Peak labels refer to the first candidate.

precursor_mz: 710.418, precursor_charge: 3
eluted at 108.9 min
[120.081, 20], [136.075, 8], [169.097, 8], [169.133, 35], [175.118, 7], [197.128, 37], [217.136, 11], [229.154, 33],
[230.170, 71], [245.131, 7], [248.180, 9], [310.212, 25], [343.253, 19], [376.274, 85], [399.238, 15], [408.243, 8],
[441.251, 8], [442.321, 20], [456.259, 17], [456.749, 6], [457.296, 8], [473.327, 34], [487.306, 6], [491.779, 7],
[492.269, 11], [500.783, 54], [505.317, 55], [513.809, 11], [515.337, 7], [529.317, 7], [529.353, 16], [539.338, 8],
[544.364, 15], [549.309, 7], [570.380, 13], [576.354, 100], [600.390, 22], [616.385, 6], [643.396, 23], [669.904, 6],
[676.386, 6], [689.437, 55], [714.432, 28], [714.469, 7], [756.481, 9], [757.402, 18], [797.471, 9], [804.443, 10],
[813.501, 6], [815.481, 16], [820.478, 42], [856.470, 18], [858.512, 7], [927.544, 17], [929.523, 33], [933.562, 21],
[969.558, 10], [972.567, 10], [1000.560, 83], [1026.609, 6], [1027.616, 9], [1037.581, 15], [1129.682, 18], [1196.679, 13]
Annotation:
mz,ion
376.274,y1 +K[+229.1629]
505.317,y2 +E
576.354,y3 +A
689.437,y4 +I
820.478,y5 +M
933.562,y6 +I
1129.682,y8 +PV
343.253,b1 +[+229.1629]-L
442.321,b2 +V
529.353,b3 +S
600.390,b4 +A
714.432,b5 +N
815.481,b6 +T
929.523,b7 +N
1000.560,b8 +A
1196.679,b10 +PV
487.306,y2-H2O
797.471,b6-H2O
972.567,a8
169.097,internal AP
169.133,internal PV-CO
197.128,internal PV
217.136,internal IM-CO
245.131,internal IM
310.212,internal PVI
441.251,internal PVIM
230.170,tag ion
Candidate sequences:
  [+229.1629]-LVSANTNAPVIMIAEK[+229.1629]: 0.99
Molecular formula: C89[13C]8H167N21[15N]2O27S
Matched intensity: 64%
Residues the ladder does not order: P9-V10
Probable co-eluting peptide: [+229.1629]-DQGLNVLFNNAGIAPK[+229.1629], 3+, precursor 710.41. Ions: y2 473.327, y3 544.364, y5 714.469, b5 757.402, b6 856.470, b7 969.558

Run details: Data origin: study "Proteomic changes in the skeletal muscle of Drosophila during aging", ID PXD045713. Taxonomy: Drosophila melanogaster. Recorded for this sample: run type: fraction series; strain: w1118; material: thorax (skeletal muscle), male; mixed conditions: age 1 week and 8 weeks; fraction: 3. Enzymatic digestion was performed using trypsin. Setup: Orbitrap Fusion, HCD.